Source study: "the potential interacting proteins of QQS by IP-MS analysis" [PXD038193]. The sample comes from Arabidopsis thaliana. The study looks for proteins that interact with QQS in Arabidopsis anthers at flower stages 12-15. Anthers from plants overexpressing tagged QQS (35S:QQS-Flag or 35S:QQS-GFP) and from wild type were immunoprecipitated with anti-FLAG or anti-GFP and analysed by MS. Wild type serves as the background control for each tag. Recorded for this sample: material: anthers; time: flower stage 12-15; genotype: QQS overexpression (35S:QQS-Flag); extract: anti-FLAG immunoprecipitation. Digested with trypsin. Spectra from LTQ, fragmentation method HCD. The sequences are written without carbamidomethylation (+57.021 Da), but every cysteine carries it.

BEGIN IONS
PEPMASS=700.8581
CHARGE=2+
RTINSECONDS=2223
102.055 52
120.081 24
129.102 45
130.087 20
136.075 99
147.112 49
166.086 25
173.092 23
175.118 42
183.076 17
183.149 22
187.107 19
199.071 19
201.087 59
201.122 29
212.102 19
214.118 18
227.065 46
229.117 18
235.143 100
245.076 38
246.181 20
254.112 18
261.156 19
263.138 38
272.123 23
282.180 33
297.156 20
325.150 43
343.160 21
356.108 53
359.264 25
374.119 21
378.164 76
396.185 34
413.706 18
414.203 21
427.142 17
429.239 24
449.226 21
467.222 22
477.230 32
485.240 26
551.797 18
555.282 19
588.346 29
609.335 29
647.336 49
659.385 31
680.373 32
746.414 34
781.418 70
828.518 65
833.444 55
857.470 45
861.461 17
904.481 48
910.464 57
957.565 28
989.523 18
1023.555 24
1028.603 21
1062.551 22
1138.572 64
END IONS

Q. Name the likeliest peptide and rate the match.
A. VYDLETASAIYR 0.99

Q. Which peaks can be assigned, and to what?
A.
a2+ 235.143
immonium Y 136.075
b3+ 378.164
y7+ 781.418
y10+ 1138.572
y8+ 910.464
immonium E 102.055
y1+ 175.118
b2+ 263.138
y6+ 680.373
y5+ 609.335
y9+ 1023.555

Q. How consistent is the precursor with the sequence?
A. That is an error of +2.4 ppm, since the calculated m/z is 700.8564.

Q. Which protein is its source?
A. Clathrin heavy chain 1 (CHC1, Q0WNJ6), residues 297 to 308 (not unique: other genes encoding it, 3).

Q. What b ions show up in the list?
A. b2 and b3.

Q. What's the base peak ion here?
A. Identity of m/z 235.143: a2+ - the first 2 residues (VY), charge 1+, minus CO.